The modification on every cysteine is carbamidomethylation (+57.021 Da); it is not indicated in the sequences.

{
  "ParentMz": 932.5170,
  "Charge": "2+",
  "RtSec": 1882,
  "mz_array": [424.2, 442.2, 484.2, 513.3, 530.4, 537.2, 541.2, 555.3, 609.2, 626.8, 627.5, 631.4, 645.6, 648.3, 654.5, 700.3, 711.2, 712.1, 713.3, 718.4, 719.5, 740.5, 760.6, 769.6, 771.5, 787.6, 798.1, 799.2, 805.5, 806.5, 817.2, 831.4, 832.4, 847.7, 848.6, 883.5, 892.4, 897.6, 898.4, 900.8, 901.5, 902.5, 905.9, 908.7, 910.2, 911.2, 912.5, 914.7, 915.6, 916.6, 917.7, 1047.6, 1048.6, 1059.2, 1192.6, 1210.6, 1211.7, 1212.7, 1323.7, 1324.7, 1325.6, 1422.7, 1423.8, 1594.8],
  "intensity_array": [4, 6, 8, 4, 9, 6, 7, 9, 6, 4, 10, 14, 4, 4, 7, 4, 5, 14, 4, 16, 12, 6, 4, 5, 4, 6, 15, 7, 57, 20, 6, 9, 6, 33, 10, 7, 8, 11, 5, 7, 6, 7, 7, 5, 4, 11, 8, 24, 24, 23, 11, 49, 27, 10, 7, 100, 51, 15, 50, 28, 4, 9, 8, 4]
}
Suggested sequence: VAVGDVIYIESSTGAVKR (0.99)
Mods: none
Elemental formula: C82H138N22O27
Error: +5.0 ppm
Intensity explained: 63%
Backbone bonds with an ion: 11 of 17
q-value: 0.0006
Organism: Trypanosoma brucei
Neutral mass: 1863.019 Da
Marked peaks:
ion	m/z
y11	1210.6
y8	805.5
y11 iso1	1211.7
y12	1323.7
y10	1047.6
y16^2+	847.7
y12 iso1	1324.7
y10 iso1	1048.6
y8 iso1	806.5
y7	718.4
y15^2+	798.1
y13^2+	712.1
y6	631.4
y13	1422.7
y5	530.4
y13 iso1	1423.8
b9-H2O	912.5
y11-H2O	1192.6
a9	902.5
b6	541.2
b5	442.2
y8-H2O	787.6
y14^2+	769.6
y15	1594.8
b5-H2O	424.2

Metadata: The sample material stems from Trypanosoma brucei. Conditions of this sample: material: cell lysate; treatment: affinity pull-down with TbUMSBP2 bait; extract: high-salt eluate, SDS-PAGE gel band, tryptic digest. The protein sample was treated with trypsin for digestion. Instrument and fragmentation method: LTQ Orbitrap, CID. Fragment tolerance: 0.5 m/z.